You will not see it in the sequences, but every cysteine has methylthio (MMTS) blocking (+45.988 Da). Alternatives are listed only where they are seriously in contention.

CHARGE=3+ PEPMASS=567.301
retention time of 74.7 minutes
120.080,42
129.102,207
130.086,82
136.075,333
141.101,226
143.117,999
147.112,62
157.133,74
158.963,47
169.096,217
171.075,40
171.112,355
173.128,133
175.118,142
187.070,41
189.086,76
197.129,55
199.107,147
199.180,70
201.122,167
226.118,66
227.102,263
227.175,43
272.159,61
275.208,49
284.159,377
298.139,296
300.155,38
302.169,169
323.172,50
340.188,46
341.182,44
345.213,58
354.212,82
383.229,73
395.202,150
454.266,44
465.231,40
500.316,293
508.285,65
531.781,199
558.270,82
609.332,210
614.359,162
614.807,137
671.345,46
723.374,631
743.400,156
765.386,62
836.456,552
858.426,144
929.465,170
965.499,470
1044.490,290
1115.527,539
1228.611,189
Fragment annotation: 147.112 [y1]; 275.208 [y2]; 500.316 [y4]; 614.359 [y5]; 743.400 [y6]; 858.426 [y7]; 929.465 [y8]; 465.231 [y8++]; 1044.490 [y9]; 1115.527 [y10]; 558.270 [y10++]; 1228.611 [y11]; 614.807 [y11++]; 671.345 [y12++]; 765.386 [y14++]; 171.112 [b2]; 272.159 [b3]; 129.102 [y1-H2O]; 130.086 [y1-NH3]; 341.182 [b4-H2O]; 454.266 [b5-H2O]; 143.117 [a2]; 171.075 [TS-H2O internal]; 173.128 [VT-CO internal]; 187.070 [AD internal]; 189.086 [TS internal]; 199.180 [II-CO internal]; 201.122 [VT internal]; 226.118 [PQ internal]; 227.175 [II internal]; 284.159 [TSI-H2O internal]; 300.155 [IAD internal]; 302.169 [TSI internal]; 354.212 [PQK internal]
Sequence: AVTSIIADADENPQKK
Chance of being right: 0.99
Close rivals: none found
Molecular formula: C72H122N20O27
Monoisotopic mass: 1698.8788 Da
Bonds covered: 13 of 15
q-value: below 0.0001
Species: Saccharomyces cerevisiae
Probably mixed in: APEINTIGYR [z=2] - 169.096 [b2]; 175.118 [y1]; 298.139 [b3]; 395.202 [y3]; 508.285 [y4]; 609.332 [y5]; 723.374 [y6]; 836.456 [y7]; 965.499 [y8]

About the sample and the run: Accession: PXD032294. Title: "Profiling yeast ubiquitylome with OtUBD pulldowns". The sample was sourced from Saccharomyces cerevisiae. Sample details: material: whole cell lysate, affinity pulldown eluate; medium: YPD; time: mid-exponential phase. The protein sample was treated with trypsin for digestion. Analysis was carried out on Q Exactive.